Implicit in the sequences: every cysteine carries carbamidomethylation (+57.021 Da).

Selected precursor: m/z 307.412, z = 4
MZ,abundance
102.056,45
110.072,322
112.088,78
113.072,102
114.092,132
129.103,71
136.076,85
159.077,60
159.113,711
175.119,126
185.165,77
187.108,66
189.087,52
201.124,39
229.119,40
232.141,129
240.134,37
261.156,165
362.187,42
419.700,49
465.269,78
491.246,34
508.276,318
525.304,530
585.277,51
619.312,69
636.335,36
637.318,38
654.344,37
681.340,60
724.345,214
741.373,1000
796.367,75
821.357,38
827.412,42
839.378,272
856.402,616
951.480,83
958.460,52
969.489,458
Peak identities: 102.06 -> Imm-E | 110.07 -> Imm-H | 112.09 -> Imm-R-NH3 | 159.08 -> b2 | 159.11 -> SV-CO internal | 175.12 -> y1 | 187.11 -> SV internal | 201.12 -> ID-CO internal | 229.12 -> ID internal | 232.14 -> y2 | 240.13 -> b3-H2O | 362.19 -> y6-H2O++ | 419.70 -> y7-H2O++ | 508.28 -> y4-NH3 | 525.30 -> y4 | 636.34 -> y5-H2O | 637.32 -> y5-NH3 | 654.34 -> y5 | 724.35 -> y6-NH3 | 741.37 -> y6 | 839.38 -> b8 | 856.40 -> y7 | 951.48 -> y8-H2O | 969.49 -> y8
Plausible peptides:
- ASVIDSEHRGR, 99%
Modifications: none | Bond coverage: 9 of 10 | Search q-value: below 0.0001 | Protein: Major surface protein (HMPREF9195_00983, A0AA87NTL4) | Position in protein: 489-499 | Neutral mass: 1225.619 Da | Order taken from the database: A1-S2

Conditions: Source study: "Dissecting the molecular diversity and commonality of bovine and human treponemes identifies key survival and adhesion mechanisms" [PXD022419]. Recorded for this sample: material: cell pellet. The proteins were cleaved with trypsin. The instrument used was Q Exactive.